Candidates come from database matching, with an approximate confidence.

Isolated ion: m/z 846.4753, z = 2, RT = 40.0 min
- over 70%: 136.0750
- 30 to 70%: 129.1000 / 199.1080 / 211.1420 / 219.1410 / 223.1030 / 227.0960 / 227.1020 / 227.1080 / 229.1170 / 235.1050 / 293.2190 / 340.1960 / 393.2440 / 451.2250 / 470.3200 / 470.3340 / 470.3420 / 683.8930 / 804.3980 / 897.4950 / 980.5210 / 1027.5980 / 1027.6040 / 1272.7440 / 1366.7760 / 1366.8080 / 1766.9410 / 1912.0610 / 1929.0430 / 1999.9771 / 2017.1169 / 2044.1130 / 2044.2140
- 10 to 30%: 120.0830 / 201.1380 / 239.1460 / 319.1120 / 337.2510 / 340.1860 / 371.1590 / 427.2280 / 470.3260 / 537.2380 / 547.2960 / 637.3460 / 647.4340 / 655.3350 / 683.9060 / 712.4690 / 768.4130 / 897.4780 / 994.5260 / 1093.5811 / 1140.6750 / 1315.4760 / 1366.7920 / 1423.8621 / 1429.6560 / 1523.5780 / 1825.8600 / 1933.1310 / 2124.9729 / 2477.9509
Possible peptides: {"VPEPELSLDLEPLLK": 0.85}
Molecular formula: C78H130N16O25; Calculated mass: 1690.9393 Da; Intensity explained: 15%; From protein: Signal transducer and activator of transcription 2 (STAT2, P52630); Position in protein: 728-742; Taxon: Homo sapiens; Precursor neutral mass: 1690.936 Da; Stretches of unproven order: V1-E3, P4-E5, S7-D9, P12-K15
Fragment ions: y4 = 470.3340, y6 = 712.4690, y9 = 1027.6040, y10 = 1140.6750, y12 = 1366.7760, y12++ = 683.8930, b9 = 980.5210, b10 = 1093.5811, y1-H2O = 129.1000

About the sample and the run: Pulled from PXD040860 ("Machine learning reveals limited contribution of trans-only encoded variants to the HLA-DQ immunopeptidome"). The biological material was derived from Homo sapiens. Sample details: run type: fraction series; strain: IHW09023; material: HLA-homozygous B lymphoblastoid cells; medium: RPMI with 15% fetal bovine serum and sodium pyruvate; extract: HLA-DQ-bound peptides (SPVL3 antibody affinity eluate); fraction: RP-HPLC fraction 26. Sample preparation did not include digestion with a protease. What were the spectra measured on? TripleTOF 5600.